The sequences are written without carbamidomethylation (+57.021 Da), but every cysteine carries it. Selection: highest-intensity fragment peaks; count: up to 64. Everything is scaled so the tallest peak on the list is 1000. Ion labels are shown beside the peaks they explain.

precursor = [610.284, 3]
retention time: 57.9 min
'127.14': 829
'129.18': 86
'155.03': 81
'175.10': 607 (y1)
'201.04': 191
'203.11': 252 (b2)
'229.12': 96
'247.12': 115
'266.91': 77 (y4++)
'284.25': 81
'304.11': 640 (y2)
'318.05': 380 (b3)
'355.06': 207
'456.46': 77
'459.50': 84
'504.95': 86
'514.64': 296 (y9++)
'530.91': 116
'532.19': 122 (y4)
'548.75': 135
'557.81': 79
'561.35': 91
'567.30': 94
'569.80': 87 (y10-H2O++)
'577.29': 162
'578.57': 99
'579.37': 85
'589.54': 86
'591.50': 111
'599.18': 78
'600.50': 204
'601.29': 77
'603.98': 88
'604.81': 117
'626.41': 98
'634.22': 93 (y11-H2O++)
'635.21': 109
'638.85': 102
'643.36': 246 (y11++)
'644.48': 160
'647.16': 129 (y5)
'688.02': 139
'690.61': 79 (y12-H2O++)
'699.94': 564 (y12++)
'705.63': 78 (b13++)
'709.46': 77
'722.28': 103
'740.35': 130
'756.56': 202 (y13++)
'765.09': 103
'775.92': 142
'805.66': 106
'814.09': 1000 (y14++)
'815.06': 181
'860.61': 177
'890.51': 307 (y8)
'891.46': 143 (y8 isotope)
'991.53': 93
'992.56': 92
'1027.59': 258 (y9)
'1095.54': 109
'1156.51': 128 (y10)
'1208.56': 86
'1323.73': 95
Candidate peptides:
#1 AMDILEEHGSVDLDER 0.99
Modified residues: none; Elemental formula: C75H121N21O30S; Calculated monoisotopic mass: 1827.8309 Da; Explained intensity: 50%; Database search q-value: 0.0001; Measured neutral mass: 1827.830 Da

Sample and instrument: The sample was prepared from Methylorubrum extorquens PA1. Sample details: strain: PA1; material: bacterial cells; setting: in planta (Arabidopsis thaliana phyllosphere). Protease: trypsin. Acquisition: HCD on Orbitrap Fusion. Low-resolution MS/MS; allow 0.5 m/z on fragment masses.